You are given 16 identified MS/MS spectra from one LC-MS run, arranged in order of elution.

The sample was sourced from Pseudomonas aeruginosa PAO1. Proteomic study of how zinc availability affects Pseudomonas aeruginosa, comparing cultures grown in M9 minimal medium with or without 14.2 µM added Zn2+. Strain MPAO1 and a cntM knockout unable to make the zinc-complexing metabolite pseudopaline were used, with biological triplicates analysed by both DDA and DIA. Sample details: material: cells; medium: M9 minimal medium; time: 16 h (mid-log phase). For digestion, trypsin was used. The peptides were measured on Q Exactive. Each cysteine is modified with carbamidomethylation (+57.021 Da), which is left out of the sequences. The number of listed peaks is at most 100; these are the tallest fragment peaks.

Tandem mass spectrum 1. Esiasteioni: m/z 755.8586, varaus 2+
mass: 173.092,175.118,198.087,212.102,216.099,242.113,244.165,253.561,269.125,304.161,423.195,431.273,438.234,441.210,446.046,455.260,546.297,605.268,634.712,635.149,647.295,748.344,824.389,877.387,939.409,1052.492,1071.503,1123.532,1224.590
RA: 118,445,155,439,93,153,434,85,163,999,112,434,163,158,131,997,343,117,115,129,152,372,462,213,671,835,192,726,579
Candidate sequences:
#1 GASATALDYDDQKR - 99%
Calculated mass: 1509.7059 Da | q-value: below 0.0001 | From protein: Esterase EstA (estA, O33407) | Observed mass: 1509.703 Da
Interpreted peaks:
175.118 → y1 +R
431.273 → y3 +QK
546.297 → y4 +D
824.389 → y6 +YD
939.409 → y7 +D
1052.492 → y8 +L
1123.532 → y9 +A
1224.590 → y10 +T
216.099 → b3 +GAS
198.087 → b3-H2O
269.125 → b4-H2O
441.210 → b6-H2O
173.092 → internal AT

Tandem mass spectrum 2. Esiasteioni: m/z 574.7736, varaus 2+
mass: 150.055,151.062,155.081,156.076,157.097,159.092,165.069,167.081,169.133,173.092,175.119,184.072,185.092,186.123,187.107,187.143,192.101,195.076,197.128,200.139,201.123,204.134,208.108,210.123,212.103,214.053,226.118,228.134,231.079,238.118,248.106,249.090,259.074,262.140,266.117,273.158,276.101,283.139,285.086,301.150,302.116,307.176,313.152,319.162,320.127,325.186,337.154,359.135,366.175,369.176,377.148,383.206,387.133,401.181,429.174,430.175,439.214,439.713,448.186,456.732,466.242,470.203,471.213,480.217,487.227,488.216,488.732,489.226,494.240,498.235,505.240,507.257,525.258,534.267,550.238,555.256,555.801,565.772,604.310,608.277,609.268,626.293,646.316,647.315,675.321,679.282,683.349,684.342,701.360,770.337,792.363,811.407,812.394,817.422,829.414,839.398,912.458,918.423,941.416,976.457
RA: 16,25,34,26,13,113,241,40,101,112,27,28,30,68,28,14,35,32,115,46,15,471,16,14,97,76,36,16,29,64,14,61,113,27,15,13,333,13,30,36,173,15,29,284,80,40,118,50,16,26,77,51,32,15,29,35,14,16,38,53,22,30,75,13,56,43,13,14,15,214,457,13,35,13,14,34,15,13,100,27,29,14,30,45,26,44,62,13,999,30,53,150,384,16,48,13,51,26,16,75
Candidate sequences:
#1 ATM[Oxidation]QPVWDGK - 99%
Calculated mass: 1147.5332 Da | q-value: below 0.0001 | From protein: Dihydrolipoyllysine-residue acetyltransferase component of pyruvate dehydrogenase complex (aceF, Q59638) | Observed mass: 1147.533 Da
Interpreted peaks:
204.134 → y2 +GK
319.162 → y3 +D
505.240 → y4 +W
604.310 → y5 +V
701.360 → y6 +P
829.414 → y7 +Q
976.457 → y8 +M[Oxidation]
488.732 → y8++
173.092 → b2 +AT
320.127 → b3 +M[Oxidation]
448.186 → b4 +Q
186.123 → y2-H2O
187.107 → y2-NH3
301.150 → y3-H2O
487.227 → y4-H2O
488.216 → y4-NH3
683.349 → y6-H2O
684.342 → y6-NH3
811.407 → y7-H2O
812.394 → y7-NH3
912.458 → y8-CH4SO
456.732 → y8-CH4SO++
480.217 → y8-NH3++
155.081 → b2-H2O
302.116 → b3-H2O
430.175 → b4-H2O
626.293 → b6-H2O
565.772 → p-H2O++
169.133 → internal PV-CO
197.128 → internal PV
226.118 → internal QP
231.079 → internal TM[Oxidation]-H2O
248.106 → internal M[Oxidation]Q-CO
249.090 → internal TM[Oxidation]
276.101 → internal M[Oxidation]Q
325.186 → internal QPV
359.135 → internal WDG
377.148 → internal TM[Oxidation]Q
383.206 → internal PVW
401.181 → internal VWD
498.235 → internal PVWD
555.256 → internal PVWDG
159.092 → imm. W

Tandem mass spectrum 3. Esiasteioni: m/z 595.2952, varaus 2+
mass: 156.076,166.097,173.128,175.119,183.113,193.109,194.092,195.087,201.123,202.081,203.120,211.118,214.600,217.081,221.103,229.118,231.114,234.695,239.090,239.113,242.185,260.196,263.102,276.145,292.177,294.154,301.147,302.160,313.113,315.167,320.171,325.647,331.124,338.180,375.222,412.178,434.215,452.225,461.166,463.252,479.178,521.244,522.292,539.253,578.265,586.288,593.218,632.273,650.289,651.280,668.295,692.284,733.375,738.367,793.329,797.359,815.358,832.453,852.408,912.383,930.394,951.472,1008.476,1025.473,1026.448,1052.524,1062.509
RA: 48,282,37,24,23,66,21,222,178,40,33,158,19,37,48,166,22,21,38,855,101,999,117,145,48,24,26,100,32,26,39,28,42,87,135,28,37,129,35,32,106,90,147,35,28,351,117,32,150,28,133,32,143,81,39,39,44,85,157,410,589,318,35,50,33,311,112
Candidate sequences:
#1 HTVNSEFDIK - 99%
Calculated mass: 1188.5775 Da | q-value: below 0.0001 | From protein: Glutaminase-asparaginase (ansB, Q9I407) | Observed mass: 1188.576 Da
Interpreted peaks:
260.196 → y2 +IK
375.222 → y3 +D
522.292 → y4 +F
738.367 → y6 +SE
852.408 → y7 +N
951.472 → y8 +V
1052.524 → y9 +T
239.113 → b2 +HT
338.180 → b3 +V
452.225 → b4 +N
539.253 → b5 +S
668.295 → b6 +E
815.358 → b7 +F
930.394 → b8 +D
242.185 → y2-H2O
221.103 → b2-H2O
320.171 → b3-H2O
434.215 → b4-H2O
521.244 → b5-H2O
650.289 → b6-H2O
651.280 → b6-NH3
325.647 → b6-H2O++
797.359 → b7-H2O
912.383 → b8-H2O
1025.473 → b9-H2O
1026.448 → b9-NH3
211.118 → a2
586.288 → p-H2O++
173.128 → internal TV-CO
183.113 → internal TV-H2O
201.123 → internal TV
202.081 → internal NS
217.081 → internal SE
229.118 → internal DI
263.102 → internal FD
313.113 → internal NSE-H2O
315.167 → internal TVN
331.124 → internal NSE
479.178 → internal SEFD

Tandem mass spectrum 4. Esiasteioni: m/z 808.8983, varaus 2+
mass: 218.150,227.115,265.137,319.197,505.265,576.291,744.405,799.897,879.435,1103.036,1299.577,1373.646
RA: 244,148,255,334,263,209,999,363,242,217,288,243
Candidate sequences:
#1 SRGELYATYAGETAK - 90%
Calculated mass: 1615.7842 Da | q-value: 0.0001 | From protein: Porin D (oprD, P32722) | Observed mass: 1615.782 Da
Interpreted peaks:
218.150 → y2 +AK
319.197 → y3 +T
505.265 → y5 +GE
576.291 → y6 +A
1373.646 → y13
227.115 → b2-NH3
799.897 → p-H2O++

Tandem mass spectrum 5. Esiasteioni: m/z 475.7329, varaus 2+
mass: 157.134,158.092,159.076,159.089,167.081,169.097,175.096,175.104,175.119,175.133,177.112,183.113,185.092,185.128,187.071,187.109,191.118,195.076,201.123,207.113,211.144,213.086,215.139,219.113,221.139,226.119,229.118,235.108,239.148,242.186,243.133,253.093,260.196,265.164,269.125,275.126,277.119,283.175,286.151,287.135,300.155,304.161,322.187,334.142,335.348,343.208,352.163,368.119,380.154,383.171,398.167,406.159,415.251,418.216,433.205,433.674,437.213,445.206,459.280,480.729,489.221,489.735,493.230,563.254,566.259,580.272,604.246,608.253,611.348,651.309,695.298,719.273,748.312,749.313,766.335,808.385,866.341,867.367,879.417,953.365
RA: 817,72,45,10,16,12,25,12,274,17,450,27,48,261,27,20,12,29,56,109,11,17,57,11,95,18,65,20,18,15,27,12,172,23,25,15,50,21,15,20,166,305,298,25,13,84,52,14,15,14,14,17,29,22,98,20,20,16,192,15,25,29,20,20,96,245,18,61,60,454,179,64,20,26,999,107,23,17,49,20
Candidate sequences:
#1 ALDAFEER - 99%
Calculated mass: 949.4505 Da | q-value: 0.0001 | From protein: Tol-Pal system protein TolQ (tolQ, P50598) | Observed mass: 949.451 Da
Interpreted peaks:
175.119 → y1 +R
304.161 → y2 +E
433.205 → y3 +E
580.272 → y4 +F
651.309 → y5 +A
766.335 → y6 +D
879.417 → y7 +L
185.128 → b2 +AL
300.155 → b3 +D
158.092 → y1-NH3
286.151 → y2-H2O
287.135 → y2-NH3
749.313 → y6-NH3
157.134 → a2
159.076 → internal DA-CO
187.071 → internal DA
191.118 → internal AF-CO
201.123 → internal LD-CO
219.113 → internal AF
229.118 → internal LD
277.119 → internal FE
334.142 → internal DAF
406.159 → internal FEE

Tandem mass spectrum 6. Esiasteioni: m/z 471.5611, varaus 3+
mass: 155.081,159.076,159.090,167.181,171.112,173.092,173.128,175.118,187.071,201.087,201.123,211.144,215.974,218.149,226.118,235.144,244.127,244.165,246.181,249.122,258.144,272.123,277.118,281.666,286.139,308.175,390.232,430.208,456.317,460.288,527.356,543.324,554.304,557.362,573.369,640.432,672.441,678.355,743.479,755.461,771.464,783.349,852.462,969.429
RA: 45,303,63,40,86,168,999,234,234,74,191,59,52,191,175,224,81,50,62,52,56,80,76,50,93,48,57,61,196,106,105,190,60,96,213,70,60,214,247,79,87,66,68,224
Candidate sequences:
#1 SLDKWDDYTAAK - 90%
Calculated mass: 1411.6620 Da | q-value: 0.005 | From protein: GDP-polyphosphate phosphotransferase (ppk2, Q9I6Z1) | Observed mass: 1411.661 Da
Interpreted peaks:
218.149 → y2 +AK
390.232 → y4 +TA
783.349 → y7 +DDY
969.429 → y8 +W
201.123 → b2 +SL
173.128 → a2
226.118 → internal TAA-H2O
244.127 → internal TAA
430.208 → internal DKW
159.090 → imm. W

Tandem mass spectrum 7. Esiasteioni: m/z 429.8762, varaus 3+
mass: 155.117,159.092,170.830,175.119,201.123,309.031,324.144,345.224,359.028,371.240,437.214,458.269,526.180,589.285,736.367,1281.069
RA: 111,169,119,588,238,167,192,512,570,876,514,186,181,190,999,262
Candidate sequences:
#1 VEWHFEDGLR - 99%
Calculated mass: 1286.6044 Da | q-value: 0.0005 | From protein: DNA topoisomerase 4 subunit B (parE, Q9HUJ8) | Observed mass: 1286.607 Da
Interpreted peaks:
175.119 → y1 +R
345.224 → y3 +GL
736.367 → y6 +FED
437.214 → y7++ +H
201.123 → a2
324.144 → internal WH
159.092 → imm. W

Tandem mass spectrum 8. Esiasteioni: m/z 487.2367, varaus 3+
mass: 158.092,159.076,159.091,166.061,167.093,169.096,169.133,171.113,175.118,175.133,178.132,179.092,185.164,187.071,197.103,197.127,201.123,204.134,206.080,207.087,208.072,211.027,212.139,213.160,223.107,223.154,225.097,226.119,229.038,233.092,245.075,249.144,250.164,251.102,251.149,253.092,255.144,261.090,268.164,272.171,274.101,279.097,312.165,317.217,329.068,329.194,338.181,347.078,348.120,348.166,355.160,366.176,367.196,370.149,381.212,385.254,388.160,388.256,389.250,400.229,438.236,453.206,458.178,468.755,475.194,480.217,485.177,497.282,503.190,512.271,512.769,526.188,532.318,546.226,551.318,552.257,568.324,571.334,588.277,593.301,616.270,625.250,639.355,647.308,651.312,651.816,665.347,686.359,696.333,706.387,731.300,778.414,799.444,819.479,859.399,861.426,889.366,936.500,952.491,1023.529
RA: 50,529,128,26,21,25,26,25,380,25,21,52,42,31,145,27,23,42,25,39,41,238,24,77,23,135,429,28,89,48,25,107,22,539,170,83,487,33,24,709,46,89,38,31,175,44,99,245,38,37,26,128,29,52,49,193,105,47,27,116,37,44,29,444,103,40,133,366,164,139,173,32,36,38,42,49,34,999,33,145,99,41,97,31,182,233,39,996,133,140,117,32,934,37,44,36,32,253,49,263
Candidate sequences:
#1 SADYSHLDWIPR - 99%
Calculated mass: 1458.6892 Da | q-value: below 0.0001 | From protein: LPS-assembly protein LptD (lptD, Q9I5U2) | Observed mass: 1458.688 Da
Interpreted peaks:
175.118 → y1 +R
272.171 → y2 +P
385.254 → y3 +I
571.334 → y4 +W
686.359 → y5 +D
799.444 → y6 +L
400.229 → y6++
936.500 → y7 +H
468.755 → y7++
1023.529 → y8 +S
512.271 → y8++
651.312 → y10++ +DY
159.076 → b2 +SA
274.101 → b3 +D
889.366 → b8
158.092 → y1-NH3
255.144 → y2-NH3
187.071 → internal AD
197.103 → internal SH-CO
207.087 → internal SH-H2O
223.107 → internal YS-CO
223.154 → internal HL-CO
225.097 → internal SH
233.092 → internal YS-H2O
251.102 → internal YS
251.149 → internal HL
279.097 → internal DY
338.181 → internal SHL
366.176 → internal HLD
370.149 → internal YSH-H2O
388.160 → internal YSH
453.206 → internal SHLD
503.190 → internal DYSH
552.257 → internal HLDW
159.091 → imm. W
512.769 → y8++ isotope
651.816 → y10++ isotope

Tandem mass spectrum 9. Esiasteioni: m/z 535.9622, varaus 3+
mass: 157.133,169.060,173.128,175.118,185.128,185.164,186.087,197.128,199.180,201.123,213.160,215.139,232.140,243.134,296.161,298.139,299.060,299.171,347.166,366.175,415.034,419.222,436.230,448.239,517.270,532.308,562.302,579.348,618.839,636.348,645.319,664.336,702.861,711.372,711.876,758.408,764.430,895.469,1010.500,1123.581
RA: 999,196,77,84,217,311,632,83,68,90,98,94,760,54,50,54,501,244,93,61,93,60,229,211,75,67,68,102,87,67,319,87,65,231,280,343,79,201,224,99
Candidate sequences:
#1 AIGQLLDHLQAVDGR - 99%
Calculated mass: 1604.8635 Da | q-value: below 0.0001 | From protein: serine O-acetyltransferase (cysE, Q9HXI6) | Observed mass: 1604.865 Da
Interpreted peaks:
175.118 → y1 +R
232.140 → y2 +G
347.166 → y3 +D
517.270 → y5 +AV
645.319 → y6 +Q
758.408 → y7 +L
895.469 → y8 +H
448.239 → y8++
1010.500 → y9 +D
1123.581 → y10 +L
562.302 → y10++
618.839 → y11++ +L
711.372 → y13++ +GQ
185.128 → b2 +AI
702.861 → y13-NH3++
579.348 → b6-NH3
157.133 → a2
186.087 → internal GQ
299.171 → internal IGQ
366.175 → internal LDH
711.876 → y13++ isotope

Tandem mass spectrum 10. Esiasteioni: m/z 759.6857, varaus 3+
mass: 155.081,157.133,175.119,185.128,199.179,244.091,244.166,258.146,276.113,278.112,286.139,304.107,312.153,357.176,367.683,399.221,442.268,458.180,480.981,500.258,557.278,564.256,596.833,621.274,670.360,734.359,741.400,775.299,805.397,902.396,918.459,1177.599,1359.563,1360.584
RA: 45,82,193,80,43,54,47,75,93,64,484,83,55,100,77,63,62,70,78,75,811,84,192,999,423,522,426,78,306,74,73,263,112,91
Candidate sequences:
#1 GDILADGPSTDMGELALGQNM[Oxidation]R - 90%
Calculated mass: 2276.0413 Da | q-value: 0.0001 | From protein: DNA-directed RNA polymerase subunit beta (rpoB, Q51561) | Observed mass: 2276.035 Da
Interpreted peaks:
175.119 → y1 +R
564.256 → y4 +QNM[Oxidation]
621.274 → y5 +G
734.359 → y6 +L
367.683 → y6++
805.397 → y7 +A
286.139 → b3 +GDI
399.221 → b4 +L
1359.563 → b14
500.258 → y4-CH4SO
557.278 → y5-CH4SO
670.360 → y6-CH4SO
741.400 → y7-CH4SO
258.146 → a3
155.081 → internal GP
157.133 → internal LA-CO
185.128 → internal LA
244.091 → internal ADG
357.176 → internal LADG

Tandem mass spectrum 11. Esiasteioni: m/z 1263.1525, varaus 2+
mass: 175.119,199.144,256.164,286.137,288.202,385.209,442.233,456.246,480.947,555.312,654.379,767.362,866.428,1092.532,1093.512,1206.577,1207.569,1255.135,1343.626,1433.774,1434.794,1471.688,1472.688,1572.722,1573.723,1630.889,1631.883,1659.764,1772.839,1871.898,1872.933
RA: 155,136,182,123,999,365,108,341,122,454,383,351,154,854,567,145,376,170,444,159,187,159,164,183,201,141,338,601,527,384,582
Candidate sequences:
#1 VVGIDAVVLSTQHNPEVSYNDLR - 99%
Calculated mass: 2524.2922 Da | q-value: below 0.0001 | From protein: S-adenosylmethionine synthase (metK, Q9I5Z0) | Observed mass: 2524.290 Da
Interpreted peaks:
175.119 → y1 +R
288.202 → y2 +L
767.362 → y6
866.428 → y7 +V
1092.532 → y9 +PE
1206.577 → y10 +N
1343.626 → y11 +H
1471.688 → y12 +Q
1572.722 → y13 +T
1659.764 → y14 +S
1772.839 → y15 +L
1871.898 → y16 +V
199.144 → b2 +VV
256.164 → b3 +G
555.312 → b6 +IDA
654.379 → b7 +V
1433.774 → b14
286.137 → internal GID
385.209 → internal VGID
1472.688 → y12 isotope
1573.723 → y13 isotope

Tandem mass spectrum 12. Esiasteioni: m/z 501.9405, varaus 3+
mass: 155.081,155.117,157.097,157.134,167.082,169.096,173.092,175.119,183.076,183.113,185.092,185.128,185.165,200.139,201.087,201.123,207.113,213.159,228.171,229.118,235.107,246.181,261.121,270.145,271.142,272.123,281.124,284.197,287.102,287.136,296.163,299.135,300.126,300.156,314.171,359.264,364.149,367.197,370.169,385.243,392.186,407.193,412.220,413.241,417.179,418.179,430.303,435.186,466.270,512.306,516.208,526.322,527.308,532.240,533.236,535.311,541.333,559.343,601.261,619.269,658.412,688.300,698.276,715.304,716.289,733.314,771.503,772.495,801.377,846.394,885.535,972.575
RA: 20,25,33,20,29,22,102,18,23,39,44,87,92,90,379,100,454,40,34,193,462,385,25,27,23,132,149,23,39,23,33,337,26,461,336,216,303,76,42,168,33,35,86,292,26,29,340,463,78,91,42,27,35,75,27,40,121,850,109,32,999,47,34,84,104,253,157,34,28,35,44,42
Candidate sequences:
#1 YAEAPSNIVEALVK - 99%
Calculated mass: 1502.7981 Da | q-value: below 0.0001 | From protein: Elongation factor G 1 (fusA, Q9HWD2) | Observed mass: 1502.800 Da
Interpreted peaks:
246.181 → y2 +VK
359.264 → y3 +L
430.303 → y4 +A
559.343 → y5 +E
658.412 → y6 +V
771.503 → y7 +I
885.535 → y8 +N
972.575 → y9 +S
535.311 → y10++ +P
235.107 → b2 +YA
364.149 → b3 +E
435.186 → b4 +A
532.240 → b5 +P
619.269 → b6 +S
733.314 → b7 +N
846.394 → b8 +I
228.171 → y2-H2O
541.333 → y5-H2O
417.179 → b4-H2O
601.261 → b6-H2O
715.304 → b7-H2O
716.289 → b7-NH3
207.113 → a2
407.193 → a4
157.097 → internal PS-CO
157.134 → internal AL-CO
167.082 → internal PS-H2O
169.096 → internal AP
173.092 → internal AE-CO
183.076 → internal AE-H2O
185.092 → internal PS
185.128 → internal AL
185.165 → internal IV-CO
201.087 → internal AE
201.123 → internal VE-CO
213.159 → internal IV
229.118 → internal VE
272.123 → internal AEA
281.124 → internal PSN-H2O
284.197 → internal ALV
299.135 → internal PSN
300.156 → internal VEA
314.171 → internal EAL
370.169 → internal APSN
412.220 → internal PSNI
413.241 → internal IVEA

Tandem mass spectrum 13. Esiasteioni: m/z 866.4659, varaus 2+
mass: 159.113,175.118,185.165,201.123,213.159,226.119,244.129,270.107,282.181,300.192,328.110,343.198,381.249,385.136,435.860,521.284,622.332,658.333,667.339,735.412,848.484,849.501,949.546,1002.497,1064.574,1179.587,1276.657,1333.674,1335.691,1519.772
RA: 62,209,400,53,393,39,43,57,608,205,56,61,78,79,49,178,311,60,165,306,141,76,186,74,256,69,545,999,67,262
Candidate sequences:
#1 VISVGPDDTLLTAFQR - 99%
Calculated mass: 1730.9203 Da | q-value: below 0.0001 | From protein: Cysteine synthase B (PA0399, Q9I6A1) | Observed mass: 1730.917 Da
Interpreted peaks:
175.118 → y1 +R
521.284 → y4 +AFQ
622.332 → y5 +T
735.412 → y6 +L
949.546 → y8 +TL
1064.574 → y9 +D
1179.587 → y10 +D
1276.657 → y11 +P
1333.674 → y12 +G
667.339 → y12++
1519.772 → y14 +SV
213.159 → b2 +VI
300.192 → b3 +S
658.333 → y12-H2O++
282.181 → b3-H2O
381.249 → b4-H2O
185.165 → a2
201.123 → internal IS
226.119 → internal SVG-H2O
244.129 → internal SVG
270.107 → internal GPD
385.136 → internal GPDD

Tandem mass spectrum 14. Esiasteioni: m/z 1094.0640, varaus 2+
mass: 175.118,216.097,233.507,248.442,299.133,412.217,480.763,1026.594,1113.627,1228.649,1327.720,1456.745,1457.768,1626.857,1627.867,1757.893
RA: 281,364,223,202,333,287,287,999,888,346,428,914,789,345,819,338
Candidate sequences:
#1 SQTLMGLEVDSPQASLELIR - 90%
Calculated mass: 2186.1253 Da | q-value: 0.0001 | From protein: Anthranilate phosphoribosyltransferase (trpD, P20574) | Observed mass: 2186.113 Da
Interpreted peaks:
175.118 → y1 +R
1026.594 → y9
1113.627 → y10 +S
1228.649 → y11 +D
1327.720 → y12 +V
1456.745 → y13 +E
1626.857 → y15 +GL
1757.893 → y16 +M
216.097 → b2 +SQ
299.133 → b3-H2O
412.217 → b4-H2O

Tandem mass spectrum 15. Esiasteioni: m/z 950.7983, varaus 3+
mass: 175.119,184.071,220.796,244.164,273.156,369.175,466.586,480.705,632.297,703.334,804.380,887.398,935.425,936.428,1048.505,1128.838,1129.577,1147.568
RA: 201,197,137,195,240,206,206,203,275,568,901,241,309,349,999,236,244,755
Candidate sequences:
#1 DGTITAANASSISDGASALVLMTAEEAQR - 90%
Calculated mass: 2849.3713 Da | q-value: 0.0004 | From protein: Probable acyl-CoA thiolase (PA3925, G3XD40) | Observed mass: 2849.373 Da
Interpreted peaks:
175.119 → y1 +R
632.297 → y5
703.334 → y6 +A
804.380 → y7 +T
935.425 → y8 +M
1048.505 → y9 +L
1147.568 → y10 +V
369.175 → b4-H2O
936.428 → y8 isotope

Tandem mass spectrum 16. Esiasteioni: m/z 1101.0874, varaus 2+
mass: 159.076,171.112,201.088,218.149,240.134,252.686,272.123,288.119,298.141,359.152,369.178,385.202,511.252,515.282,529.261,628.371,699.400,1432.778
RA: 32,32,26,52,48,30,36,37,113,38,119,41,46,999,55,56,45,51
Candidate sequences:
#1 GISAEALQTFIEELAIPAEAK - 90%
Calculated mass: 2200.1627 Da | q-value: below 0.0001 | From protein: Adenylosuccinate lyase (purB, Q9I0K9) | Observed mass: 2200.160 Da
Interpreted peaks:
218.149 → y2 +AK
515.282 → y5 +PAE
628.371 → y6 +I
699.400 → y7 +A
171.112 → b2 +GI
529.261 → b6
240.134 → b3-H2O
511.252 → b6-H2O
159.076 → internal SA
201.088 → internal AE
272.123 → internal AEA
288.119 → internal SAE
298.141 → internal PAE
359.152 → internal SAEA
369.178 → internal PAEA